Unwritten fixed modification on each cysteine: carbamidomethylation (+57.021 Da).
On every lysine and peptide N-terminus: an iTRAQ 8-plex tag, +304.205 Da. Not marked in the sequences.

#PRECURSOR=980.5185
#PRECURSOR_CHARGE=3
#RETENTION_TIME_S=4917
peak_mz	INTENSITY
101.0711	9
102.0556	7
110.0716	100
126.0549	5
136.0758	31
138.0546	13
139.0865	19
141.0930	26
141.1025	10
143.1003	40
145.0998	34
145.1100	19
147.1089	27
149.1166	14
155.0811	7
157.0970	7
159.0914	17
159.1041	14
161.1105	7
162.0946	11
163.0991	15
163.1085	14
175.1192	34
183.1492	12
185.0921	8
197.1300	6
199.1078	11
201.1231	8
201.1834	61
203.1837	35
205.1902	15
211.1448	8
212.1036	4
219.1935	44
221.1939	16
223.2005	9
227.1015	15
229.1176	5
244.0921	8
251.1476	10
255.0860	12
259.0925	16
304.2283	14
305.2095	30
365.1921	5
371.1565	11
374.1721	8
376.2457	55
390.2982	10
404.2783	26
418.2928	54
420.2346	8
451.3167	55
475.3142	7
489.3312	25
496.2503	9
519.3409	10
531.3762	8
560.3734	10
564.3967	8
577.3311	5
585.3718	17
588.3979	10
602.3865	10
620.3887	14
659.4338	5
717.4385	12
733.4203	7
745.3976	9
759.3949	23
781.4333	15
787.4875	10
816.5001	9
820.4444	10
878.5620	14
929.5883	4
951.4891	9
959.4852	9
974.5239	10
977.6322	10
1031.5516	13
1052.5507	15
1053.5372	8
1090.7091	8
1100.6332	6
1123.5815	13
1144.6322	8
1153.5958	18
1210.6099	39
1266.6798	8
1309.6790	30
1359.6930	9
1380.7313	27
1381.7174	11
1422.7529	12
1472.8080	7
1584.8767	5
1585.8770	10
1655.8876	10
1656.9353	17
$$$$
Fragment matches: immonium H 110.0716; immonium Y 136.0758; y1 175.1192; intact tag 305.2095; int LNH 365.1921; a1 390.2982; b1 418.2928; b2 519.3409; y5 577.3311; b3-H2O 602.3865; b3 620.3887; b4 717.4385; y7 733.4203; b11++ 759.3949; y8 820.4444; y9 951.4891; parent-H2O+++ 974.5239; y10 1052.5507; y11 1123.5815; b8 1153.5958; y12 1210.6099; b9 1266.6798; y13 1309.6790; b10 1380.7313; y14 1422.7529
Possible peptides: {"LTTPTYGDLNHLVSATMSGVTTSLR": "99%"}
Modifications: only the fixed ones
Formula: C120[13C]7H211N34[15N]O42S
Calculated monoisotopic mass: 2938.5377 Da
Share of listed intensity explained: 33%
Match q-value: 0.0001
Species: Homo sapiens
Measured neutral mass: 2938.534 Da
Residues whose order the peaks leave open: T5-D8, G19-V20, T21-L24

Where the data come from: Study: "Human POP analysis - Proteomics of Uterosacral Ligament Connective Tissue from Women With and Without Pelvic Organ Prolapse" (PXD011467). The sample is from Homo sapiens. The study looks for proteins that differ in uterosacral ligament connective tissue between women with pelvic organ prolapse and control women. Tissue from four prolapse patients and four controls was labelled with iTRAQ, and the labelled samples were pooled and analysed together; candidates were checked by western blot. Conditions of this sample: material: uterosacral ligament connective tissue. Peptides were generated by digestion with trypsin. Data acquired on Q Exactive.